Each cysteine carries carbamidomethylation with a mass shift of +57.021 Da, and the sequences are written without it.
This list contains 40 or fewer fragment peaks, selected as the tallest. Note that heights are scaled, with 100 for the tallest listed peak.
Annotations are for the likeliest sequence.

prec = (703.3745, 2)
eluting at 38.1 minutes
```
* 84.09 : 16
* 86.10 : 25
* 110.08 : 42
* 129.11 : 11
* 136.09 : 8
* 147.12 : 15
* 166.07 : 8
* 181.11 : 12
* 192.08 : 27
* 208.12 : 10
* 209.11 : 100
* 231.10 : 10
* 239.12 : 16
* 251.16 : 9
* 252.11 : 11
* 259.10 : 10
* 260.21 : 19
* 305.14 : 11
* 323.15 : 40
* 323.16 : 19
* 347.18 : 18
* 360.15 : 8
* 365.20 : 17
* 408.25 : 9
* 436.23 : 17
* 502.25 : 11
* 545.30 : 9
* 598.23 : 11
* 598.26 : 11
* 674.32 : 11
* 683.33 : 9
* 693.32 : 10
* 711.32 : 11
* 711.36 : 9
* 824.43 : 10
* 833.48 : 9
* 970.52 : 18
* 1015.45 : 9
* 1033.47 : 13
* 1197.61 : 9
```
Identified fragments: 970.52: y8 | 323.15: b3 | 436.23: b4 | 1033.47: b9 | 305.14: b3-H2O | 1015.45: b9-H2O | 181.11: a2
Top candidate: AHNIHTTEELLK - 85%
Monoisotopic mass: 1404.7361 Da
Explained intensity: 18%
Bond coverage: 3 of 11
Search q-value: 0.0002
From protein: Elongation factor Ts (tsf, P55975)

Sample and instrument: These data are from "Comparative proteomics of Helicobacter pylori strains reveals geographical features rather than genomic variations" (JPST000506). Sample conditions: organism: Helicobacter pylori. Proteolysis was carried out with trypsin.